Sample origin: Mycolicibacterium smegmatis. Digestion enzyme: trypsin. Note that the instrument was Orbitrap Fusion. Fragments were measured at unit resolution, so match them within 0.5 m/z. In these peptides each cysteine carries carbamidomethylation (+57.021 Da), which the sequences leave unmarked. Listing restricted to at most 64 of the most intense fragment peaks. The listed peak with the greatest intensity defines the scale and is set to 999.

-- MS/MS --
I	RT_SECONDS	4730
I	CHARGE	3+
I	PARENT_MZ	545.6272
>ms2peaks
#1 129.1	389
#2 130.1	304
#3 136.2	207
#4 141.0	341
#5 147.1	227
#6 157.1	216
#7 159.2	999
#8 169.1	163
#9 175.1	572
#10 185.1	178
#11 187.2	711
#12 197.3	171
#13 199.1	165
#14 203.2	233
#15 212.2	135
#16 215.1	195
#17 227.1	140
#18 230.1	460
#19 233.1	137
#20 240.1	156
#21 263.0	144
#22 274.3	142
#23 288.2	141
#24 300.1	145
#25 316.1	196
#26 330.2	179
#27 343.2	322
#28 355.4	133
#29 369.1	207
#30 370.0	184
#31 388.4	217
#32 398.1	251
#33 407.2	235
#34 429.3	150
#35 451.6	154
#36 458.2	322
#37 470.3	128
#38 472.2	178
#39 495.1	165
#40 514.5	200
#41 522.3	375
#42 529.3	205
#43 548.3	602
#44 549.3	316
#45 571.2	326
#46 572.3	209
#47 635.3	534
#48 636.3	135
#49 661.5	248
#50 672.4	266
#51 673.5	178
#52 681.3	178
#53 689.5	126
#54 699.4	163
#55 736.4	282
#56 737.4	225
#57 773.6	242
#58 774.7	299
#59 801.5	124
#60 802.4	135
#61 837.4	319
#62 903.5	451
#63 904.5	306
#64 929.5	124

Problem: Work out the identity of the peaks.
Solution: 147.1 [y1], 407.2 [y3], 522.3 [y4], 635.3 [y5], 736.4 [y6], 837.4 [y7], 187.2 [b2], 288.2 [b3], 529.3 [b5], 699.4 [b7], 129.1 [y1-H2O], 398.1 [b4-H2O], 681.3 [b7-H2O], 548.3 [b11-H2O²⁺], 159.2 [a2], 636.3 [y5 isotope]

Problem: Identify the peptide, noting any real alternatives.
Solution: GETQILGVTTLDM(+15.99)IK, probability 0.99

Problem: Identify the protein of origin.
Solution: Polyribonucleotide nucleotidyltransferase (pnp, A0QVQ5), residues 378 to 392.

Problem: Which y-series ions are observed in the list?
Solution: y1, y3, y4, y5, y6 and y7.